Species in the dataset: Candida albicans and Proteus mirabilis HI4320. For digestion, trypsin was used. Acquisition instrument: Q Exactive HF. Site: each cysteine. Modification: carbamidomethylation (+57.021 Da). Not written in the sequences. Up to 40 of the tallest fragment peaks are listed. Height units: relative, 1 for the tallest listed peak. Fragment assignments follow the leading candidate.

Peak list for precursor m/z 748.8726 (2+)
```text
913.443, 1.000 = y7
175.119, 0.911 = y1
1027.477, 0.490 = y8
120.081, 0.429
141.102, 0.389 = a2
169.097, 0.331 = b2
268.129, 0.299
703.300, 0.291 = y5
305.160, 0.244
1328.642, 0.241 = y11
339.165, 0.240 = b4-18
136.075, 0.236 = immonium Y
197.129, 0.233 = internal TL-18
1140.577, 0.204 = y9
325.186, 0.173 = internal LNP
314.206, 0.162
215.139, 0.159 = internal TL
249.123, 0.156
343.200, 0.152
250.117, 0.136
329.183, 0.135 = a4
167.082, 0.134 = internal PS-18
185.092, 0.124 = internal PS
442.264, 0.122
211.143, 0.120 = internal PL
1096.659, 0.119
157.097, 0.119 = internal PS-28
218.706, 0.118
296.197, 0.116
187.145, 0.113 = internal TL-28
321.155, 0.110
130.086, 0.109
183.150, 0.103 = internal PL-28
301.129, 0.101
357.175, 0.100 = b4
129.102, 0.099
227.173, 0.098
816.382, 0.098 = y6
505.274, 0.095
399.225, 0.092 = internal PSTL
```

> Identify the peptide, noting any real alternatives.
{"APSTLNPLYSYDR": "99%"}

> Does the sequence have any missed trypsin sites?
None present.

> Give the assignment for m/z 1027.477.
The annotation at m/z 1027.477 is y8, which stands for the last 8 residues (NPLYSYDR), charge 1+.